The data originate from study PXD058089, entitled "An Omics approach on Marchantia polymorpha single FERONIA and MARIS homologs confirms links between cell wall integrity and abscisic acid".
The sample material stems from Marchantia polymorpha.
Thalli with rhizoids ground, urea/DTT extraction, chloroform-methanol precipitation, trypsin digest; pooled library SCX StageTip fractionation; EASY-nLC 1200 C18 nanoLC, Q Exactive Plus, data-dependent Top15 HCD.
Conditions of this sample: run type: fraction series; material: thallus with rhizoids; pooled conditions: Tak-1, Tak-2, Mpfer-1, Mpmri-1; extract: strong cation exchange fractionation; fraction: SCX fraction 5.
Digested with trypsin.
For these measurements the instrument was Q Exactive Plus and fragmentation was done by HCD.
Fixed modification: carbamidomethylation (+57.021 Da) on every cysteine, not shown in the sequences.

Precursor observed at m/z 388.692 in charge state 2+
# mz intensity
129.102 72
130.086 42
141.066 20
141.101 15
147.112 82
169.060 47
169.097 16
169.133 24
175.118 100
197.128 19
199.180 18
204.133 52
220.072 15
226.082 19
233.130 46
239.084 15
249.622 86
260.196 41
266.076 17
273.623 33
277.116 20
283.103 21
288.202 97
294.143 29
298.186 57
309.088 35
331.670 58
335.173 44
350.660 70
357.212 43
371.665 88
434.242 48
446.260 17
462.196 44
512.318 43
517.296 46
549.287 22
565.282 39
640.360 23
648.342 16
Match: NPMVMGK (prob. 99%)
Elemental formula: C32H57N9O9S2
Theoretical neutral mass: 775.3721 Da
Explained intensity: 27%
Bond coverage: 6 of 6
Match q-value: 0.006
Taxon: Marchantia polymorpha
Neutral mass: 775.369 Da
What each peak is:
129.102  y1-H2O
130.086  y1-NH3
147.112  y1
204.133  y2
331.670  y6^2
335.173  y3
434.242  y4
565.282  y5